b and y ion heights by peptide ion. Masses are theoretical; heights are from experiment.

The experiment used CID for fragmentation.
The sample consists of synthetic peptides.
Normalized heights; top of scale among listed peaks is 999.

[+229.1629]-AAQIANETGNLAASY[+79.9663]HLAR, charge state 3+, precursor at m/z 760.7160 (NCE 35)
246.156	55	y2
248.653	91	y4++
301.207	36	b1
359.240	109	y3
370.168	18	y5++
372.244	36	b2
413.684	55	y6++
449.203	164	y7++
484.721	145	y8++
496.299	164	y4
500.303	218	b3
541.263	109	y9++
598.285	145	y10++
613.387	363	b4
626.795	91	y11++
677.319	236	y12++
684.424	618	b5
739.329	727	y5
798.467	291	b6
826.361	636	y6
834.380	36	y15++
890.923	91	y16++
897.398	999	y7
927.510	382	b7
961.454	200	b16++
968.435	999	y8
990.470	91	y18++
1017.996	273	b17++
1028.557	182	b8
1053.515	236	b18++
1081.519	127	y9
1085.579	109	b9
1195.562	55	y10
1199.622	145	b10
1252.583	91	y11
1312.706	73	b11
1353.631	73	y12
1383.743	55	b12
1454.780	18	b13

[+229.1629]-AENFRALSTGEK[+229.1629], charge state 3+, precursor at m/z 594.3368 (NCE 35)
301.207	230	b1
376.276	692	y1
424.235	999	b5++
430.250	538	b2
459.753	154	b6++
505.318	230	y2
516.295	230	b7++
544.293	538	b3
545.825	230	y8++
559.811	230	b8++
562.340	999	y3
610.335	154	b9++
619.359	230	y9++
638.846	154	b10++
663.387	768	y4
676.380	615	y10++
691.361	307	b4
703.367	384	b11++
740.901	538	y11++
750.419	922	y5
863.504	307	y6
934.541	461	y7

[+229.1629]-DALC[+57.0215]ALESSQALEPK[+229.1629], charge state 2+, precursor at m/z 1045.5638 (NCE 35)
345.197	80	b1
376.276	80	y1
416.234	80	b2
473.328	999	y2
501.295	30	y7++
529.318	130	b3
602.371	120	y3
689.349	160	b4
715.455	110	y4
760.386	240	b5
786.492	130	y5
873.470	260	b6
914.551	50	y6
1001.583	130	y7
1002.513	420	b7
1088.615	250	y8
1089.545	230	b8
1176.577	60	b9
1217.657	180	y9
1304.635	140	b10
1330.742	110	y10
1375.672	230	b11
1401.779	80	y11
1488.757	280	b12
1561.809	90	y12
1617.799	699	b13
1674.893	30	y13
1745.931	50	y14

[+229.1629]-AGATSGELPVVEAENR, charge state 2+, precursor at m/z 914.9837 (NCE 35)
289.162	110	y2
301.207	70	b1
358.229	120	b2
418.204	10	y3
429.266	190	b3
489.242	280	y4
530.314	140	b4
606.815	10	y11++
617.346	120	b5
618.284	130	y5
674.367	120	b6
717.353	110	y6
803.410	999	b7
816.421	30	y7
916.494	290	b8
1013.547	60	b9
1026.558	400	y9
1112.615	230	b10
1155.600	70	y10
1211.683	180	b11
1212.622	310	y11
1299.654	260	y12
1340.726	260	b12
1400.702	220	y13
1411.763	50	b13
1471.739	60	y14
1528.760	200	y15
1540.806	150	b14
1654.849	80	b15

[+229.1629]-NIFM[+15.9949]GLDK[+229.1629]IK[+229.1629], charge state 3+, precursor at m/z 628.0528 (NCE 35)
344.213	50	b1
376.276	90	y1
423.812	999	y3++
457.297	70	b2
481.326	40	y4++
489.360	40	y2
537.868	10	y5++
566.379	40	y6++
604.366	30	b3
639.896	20	y7++
697.399	50	b8++
713.431	50	y8++
751.401	10	b4
753.941	60	b9++
769.973	30	y9++
808.422	10	b5
846.618	20	y3
961.645	10	y4
1036.533	140	b7

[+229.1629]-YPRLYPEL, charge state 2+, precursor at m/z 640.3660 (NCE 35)
261.145	20	y2
358.197	250	y3
380.239	50	b4++
393.234	240	b1
461.771	330	b5++
510.297	150	b6++
521.261	60	y4
574.819	999	b7++
646.387	50	b3
759.471	40	b4
790.446	10	y6
887.499	470	y7
922.535	150	b5
1148.630	20	b7